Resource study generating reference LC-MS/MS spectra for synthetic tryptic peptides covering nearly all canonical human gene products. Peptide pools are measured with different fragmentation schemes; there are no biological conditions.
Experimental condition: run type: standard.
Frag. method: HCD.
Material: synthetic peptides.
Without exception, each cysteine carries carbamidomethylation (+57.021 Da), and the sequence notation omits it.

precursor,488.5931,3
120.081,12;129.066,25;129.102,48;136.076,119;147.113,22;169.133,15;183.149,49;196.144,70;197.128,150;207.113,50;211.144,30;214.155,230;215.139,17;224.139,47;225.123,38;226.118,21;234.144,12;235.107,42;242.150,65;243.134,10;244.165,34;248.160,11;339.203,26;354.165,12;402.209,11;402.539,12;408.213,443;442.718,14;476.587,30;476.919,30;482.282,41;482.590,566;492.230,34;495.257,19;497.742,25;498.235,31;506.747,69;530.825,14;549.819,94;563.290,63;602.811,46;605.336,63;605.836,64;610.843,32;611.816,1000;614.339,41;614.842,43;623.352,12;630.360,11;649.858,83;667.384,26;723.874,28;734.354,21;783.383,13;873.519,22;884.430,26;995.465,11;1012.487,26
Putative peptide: QIPIQTCKFNSK
Certainty: secure
Modified residues: only the fixed ones
Monoisotopic mass: 1462.7602 Da
Precursor error: -1.9 ppm
Cleavages seen: 9 of 11
Measured neutral mass: 1462.757 Da
Peak labels:
120.081,12 <imm. F>;129.066,25 <none>;129.102,48 <y1-H2O>;136.076,119 <none>;147.113,22 <y1>;169.133,15 <none>;183.149,49 <int IP-CO>;196.144,70 <none>;197.128,150 <none>;207.113,50 <none>;211.144,30 <int IP>;214.155,230 <a2>;215.139,17 <none>;224.139,47 <b2-H2O>;225.123,38 <b2-NH3>;226.118,21 <none>;234.144,12 <y2>;235.107,42 <none>;242.150,65 <b2>;243.134,10 <none>;244.165,34 <none>;248.160,11 <none>;339.203,26 <b3>;354.165,12 <none>;402.209,11 <none>;402.539,12 <none>;408.213,443 <y10 3+>;442.718,14 <y7 2+>;476.587,30 <none>;476.919,30 <none>;482.282,41 <none>;482.590,566 <precursor-H2O 3+>;492.230,34 <none>;495.257,19 <y4>;497.742,25 <y8-H2O 2+>;498.235,31 <y8-NH3 2+>;506.747,69 <y8 2+>;530.825,14 <none>;549.819,94 <none>;563.290,63 <y9 2+>;602.811,46 <y10-H2O 2+>;605.336,63 <y5-H2O>;605.836,64 <none>;610.843,32 <none>;611.816,1000 <y10 2+>;614.339,41 <none>;614.842,43 <none>;623.352,12 <y5>;630.360,11 <none>;649.858,83 <none>;667.384,26 <none>;723.874,28 <none>;734.354,21 <none>;783.383,13 <y6>;873.519,22 <none>;884.430,26 <y7>;995.465,11 <y8-NH3>;1012.487,26 <y8>